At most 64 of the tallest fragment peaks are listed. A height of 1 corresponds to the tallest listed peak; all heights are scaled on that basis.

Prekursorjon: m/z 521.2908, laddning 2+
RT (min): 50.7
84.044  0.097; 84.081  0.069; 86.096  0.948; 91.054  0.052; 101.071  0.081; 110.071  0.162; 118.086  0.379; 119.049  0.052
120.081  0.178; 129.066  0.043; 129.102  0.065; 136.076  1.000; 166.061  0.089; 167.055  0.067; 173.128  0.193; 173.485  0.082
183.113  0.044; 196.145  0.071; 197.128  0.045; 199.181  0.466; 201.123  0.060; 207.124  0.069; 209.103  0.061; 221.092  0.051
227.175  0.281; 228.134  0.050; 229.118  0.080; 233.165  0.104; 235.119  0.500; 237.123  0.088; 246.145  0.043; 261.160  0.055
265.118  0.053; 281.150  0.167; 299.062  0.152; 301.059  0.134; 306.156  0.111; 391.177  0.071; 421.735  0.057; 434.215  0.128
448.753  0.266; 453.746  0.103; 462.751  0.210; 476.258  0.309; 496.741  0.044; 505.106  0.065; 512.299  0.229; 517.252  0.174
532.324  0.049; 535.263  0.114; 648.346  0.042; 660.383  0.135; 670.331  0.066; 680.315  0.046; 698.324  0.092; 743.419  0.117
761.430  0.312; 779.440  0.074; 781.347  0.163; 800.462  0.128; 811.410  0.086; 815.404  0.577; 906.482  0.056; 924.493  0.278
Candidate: LLPHAQTYV
Probability: 0.99
Bond coverage: 5 of 8
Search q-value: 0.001
Protein match: U6 snRNA phosphodiesterase 1 (USB1, Q9BQ65)
Position in protein: 102-110
Measured neutral mass: 1040.567 Da
Fragment ions:
ion	m/z
Imm-Q-NH3	84.04
Imm-L/I	86.10
Imm-Q	101.07
Imm-H	110.07
y1	118.09
Imm-Y	136.08
a2	199.18
internal-PH-CO	207.12
internal-HA	209.10
b2	227.18
internal-PH	235.12
internal-TY-CO	237.12
internal-TY	265.12
y2	281.15
internal-PHA	306.16
internal-PHAQ	434.22
b8-H2O^2	453.75
b8^2	462.75
b5	532.32
internal-PHAQT	535.26
b6	660.38
internal-PHAQTY	698.32
b7-H2O	743.42
b7	761.43
y7	815.40
b8-H2O	906.48
b8	924.49

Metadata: Sample source (organism): Homo sapiens. The sample: run type: fraction series; strain: SK-N-MC expressing HLA-A*02:01; material: cells; health: Ewing sarcoma; treatment: interferon gamma; dose: 100 IU/mL; time: 24 h; extract: HLA class I peptides (bb7.2 immunoprecipitation); fraction: 7. No enzymatic digestion preceded the measurement of these peptides. The peptide ions were fragmented by HCD; the mass spectrometer was Orbitrap Fusion.